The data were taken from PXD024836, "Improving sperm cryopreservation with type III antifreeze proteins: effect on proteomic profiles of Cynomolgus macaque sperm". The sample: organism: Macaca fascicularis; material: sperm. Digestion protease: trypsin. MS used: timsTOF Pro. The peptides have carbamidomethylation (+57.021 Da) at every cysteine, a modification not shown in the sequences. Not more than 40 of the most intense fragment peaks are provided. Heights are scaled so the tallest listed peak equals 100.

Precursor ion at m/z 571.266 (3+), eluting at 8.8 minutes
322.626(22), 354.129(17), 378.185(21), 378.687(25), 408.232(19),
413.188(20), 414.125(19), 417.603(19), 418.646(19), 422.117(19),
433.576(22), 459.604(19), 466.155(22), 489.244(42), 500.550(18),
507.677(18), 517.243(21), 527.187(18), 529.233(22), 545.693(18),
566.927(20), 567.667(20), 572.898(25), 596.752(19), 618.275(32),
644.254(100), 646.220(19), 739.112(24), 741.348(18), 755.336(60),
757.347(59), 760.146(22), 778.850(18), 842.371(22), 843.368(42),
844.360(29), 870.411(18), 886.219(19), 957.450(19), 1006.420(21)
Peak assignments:
489.244	y4
618.275	y5
755.336	y6
842.371	y7
529.233	b4
644.254	b5
757.347	b6
870.411	b7
957.450	b8
First choice: DREQDLLSHEQEGR (near certain, 99%)
Modified residues: none
Elemental formula: C68H110N24O28
Calculated mass: 1710.7921 Da
Share of listed intensity explained: 36%
Backbone bonds with an ion: 7 of 13
Order not shown by the fragments: D1-Q4, Q11-R14